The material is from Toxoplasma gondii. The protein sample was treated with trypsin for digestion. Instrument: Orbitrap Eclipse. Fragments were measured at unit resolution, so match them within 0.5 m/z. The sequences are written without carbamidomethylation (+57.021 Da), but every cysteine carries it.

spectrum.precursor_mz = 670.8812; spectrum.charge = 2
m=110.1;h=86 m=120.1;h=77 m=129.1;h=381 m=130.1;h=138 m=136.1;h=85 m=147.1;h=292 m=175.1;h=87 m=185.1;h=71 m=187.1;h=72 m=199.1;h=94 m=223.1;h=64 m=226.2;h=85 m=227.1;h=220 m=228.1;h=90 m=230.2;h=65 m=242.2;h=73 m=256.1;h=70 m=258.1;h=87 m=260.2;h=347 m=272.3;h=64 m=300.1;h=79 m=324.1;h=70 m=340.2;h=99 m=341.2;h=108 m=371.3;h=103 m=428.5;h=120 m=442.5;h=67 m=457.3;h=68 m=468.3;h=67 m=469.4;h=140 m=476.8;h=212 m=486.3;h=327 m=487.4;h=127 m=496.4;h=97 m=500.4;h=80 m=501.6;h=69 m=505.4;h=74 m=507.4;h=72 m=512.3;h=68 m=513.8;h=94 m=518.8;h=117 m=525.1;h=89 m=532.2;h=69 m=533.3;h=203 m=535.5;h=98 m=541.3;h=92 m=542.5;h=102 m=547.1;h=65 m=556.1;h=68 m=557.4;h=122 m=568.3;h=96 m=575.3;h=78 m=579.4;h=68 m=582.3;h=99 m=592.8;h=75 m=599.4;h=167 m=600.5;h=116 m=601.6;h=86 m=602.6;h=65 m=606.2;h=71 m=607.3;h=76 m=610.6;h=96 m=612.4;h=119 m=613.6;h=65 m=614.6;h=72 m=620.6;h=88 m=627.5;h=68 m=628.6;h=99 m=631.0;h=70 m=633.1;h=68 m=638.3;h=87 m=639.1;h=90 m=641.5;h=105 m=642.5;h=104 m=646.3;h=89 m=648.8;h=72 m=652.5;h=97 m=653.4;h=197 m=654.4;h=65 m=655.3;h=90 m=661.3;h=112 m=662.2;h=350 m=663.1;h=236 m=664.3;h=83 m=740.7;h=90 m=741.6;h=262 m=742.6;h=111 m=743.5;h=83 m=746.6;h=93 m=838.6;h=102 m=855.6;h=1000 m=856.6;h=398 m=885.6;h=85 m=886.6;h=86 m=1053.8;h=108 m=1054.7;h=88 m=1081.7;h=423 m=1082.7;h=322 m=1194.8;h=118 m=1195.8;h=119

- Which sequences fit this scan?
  {"RTEIVAANPELK": "almost certain"}

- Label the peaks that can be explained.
  147.1 [y(1)]; 260.2 [y(2)]; 486.3 [y(4)]; 542.5 [y(10)++]; 258.1 [b(2)]; 500.4 [b(4)]; 599.4 [b(5)]; 741.6 [b(7)]; 855.6 [b(8)]; 1081.7 [b(10)]; 1194.8 [b(11)]; 242.2 [y(2)-H2O]; 652.5 [b(6)-H2O]; 838.6 [b(8)-NH3]; 129.1 [a(1)]; 230.2 [a(2)]; 371.3 [y(3)-H2O or b(7)++]; 582.3 [b(5)-NH3 or y(5)-H2O]; 653.4 [b(6)-NH3 or y(6)-H2O]; 662.2 [prec-H2O++]; 487.4 [y(4) isotope]; 856.6 [b(8) isotope]; 1082.7 [b(10) isotope]

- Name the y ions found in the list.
  y1, y2, y4 and y10.

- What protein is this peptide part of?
  HMG (High mobility group) box domain-containing protein (TGME49_263720, S8F8C3), residues 87 to 98.